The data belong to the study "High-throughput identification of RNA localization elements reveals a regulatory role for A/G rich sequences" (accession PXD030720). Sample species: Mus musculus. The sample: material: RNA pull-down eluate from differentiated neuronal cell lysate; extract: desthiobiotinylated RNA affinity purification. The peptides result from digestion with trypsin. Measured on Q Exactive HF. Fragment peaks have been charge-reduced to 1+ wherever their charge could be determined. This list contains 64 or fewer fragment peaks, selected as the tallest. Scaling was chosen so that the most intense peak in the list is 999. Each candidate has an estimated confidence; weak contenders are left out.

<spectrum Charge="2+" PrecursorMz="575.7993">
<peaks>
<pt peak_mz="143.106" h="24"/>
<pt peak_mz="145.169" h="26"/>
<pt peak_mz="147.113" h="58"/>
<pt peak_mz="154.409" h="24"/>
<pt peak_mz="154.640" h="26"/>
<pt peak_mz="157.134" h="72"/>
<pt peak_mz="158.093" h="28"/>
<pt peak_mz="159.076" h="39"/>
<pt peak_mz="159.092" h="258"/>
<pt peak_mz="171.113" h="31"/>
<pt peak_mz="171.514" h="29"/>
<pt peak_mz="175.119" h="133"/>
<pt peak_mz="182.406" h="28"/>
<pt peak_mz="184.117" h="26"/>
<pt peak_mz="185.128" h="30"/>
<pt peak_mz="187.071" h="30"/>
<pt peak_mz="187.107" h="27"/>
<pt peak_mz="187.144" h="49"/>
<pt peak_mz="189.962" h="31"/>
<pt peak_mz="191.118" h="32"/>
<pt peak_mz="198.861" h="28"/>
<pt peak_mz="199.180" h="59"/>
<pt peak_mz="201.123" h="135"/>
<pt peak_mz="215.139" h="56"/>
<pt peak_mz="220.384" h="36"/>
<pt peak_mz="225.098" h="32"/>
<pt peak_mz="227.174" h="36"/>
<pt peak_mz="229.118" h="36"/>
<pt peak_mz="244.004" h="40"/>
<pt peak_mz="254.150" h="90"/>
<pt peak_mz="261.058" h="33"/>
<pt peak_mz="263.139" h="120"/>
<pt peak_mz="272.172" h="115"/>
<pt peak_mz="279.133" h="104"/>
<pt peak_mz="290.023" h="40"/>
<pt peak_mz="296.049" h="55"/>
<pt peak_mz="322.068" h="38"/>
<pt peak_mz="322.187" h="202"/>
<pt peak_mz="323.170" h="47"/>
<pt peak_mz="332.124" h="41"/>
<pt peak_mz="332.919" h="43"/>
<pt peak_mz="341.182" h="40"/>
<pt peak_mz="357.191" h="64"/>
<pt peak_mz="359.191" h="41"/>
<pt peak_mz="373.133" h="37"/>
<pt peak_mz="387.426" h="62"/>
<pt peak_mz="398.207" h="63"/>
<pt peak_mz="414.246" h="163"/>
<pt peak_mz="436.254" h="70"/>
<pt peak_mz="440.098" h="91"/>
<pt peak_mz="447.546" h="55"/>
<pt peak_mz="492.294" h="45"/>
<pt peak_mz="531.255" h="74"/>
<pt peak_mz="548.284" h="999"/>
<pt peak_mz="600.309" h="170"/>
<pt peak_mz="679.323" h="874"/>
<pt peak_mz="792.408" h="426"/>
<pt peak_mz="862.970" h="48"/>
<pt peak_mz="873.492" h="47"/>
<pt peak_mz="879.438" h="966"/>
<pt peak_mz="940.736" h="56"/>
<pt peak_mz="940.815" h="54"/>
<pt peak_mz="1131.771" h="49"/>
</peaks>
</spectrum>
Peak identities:
m/z 175.119: y1+
m/z 322.187: y2+
m/z 548.284: y4+
m/z 679.323: y5+
m/z 792.408: y6+
m/z 879.438: y7+
m/z 159.076: b2+
m/z 359.191: b4+
m/z 158.093: y1-NH3+
m/z 531.255: y4-NH3+
m/z 254.150: b3-H2O+
m/z 341.182: b4-H2O+
m/z 187.144: internal TL-CO
m/z 201.123: internal LS
m/z 215.139: internal TL
Peptide candidates: {"GTLSLMPEFR": 0.99}
Modified residues: none | Calculated monoisotopic mass: 1149.5852 Da | Matched intensity: 60% | Bond coverage: 7 of 9 | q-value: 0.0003 | Source protein: Pseudouridylate synthase PUS7L (Pus7l, Q8CE46) | Position in protein: 486-495 | Order not shown by the fragments: G1-T2, P7-E8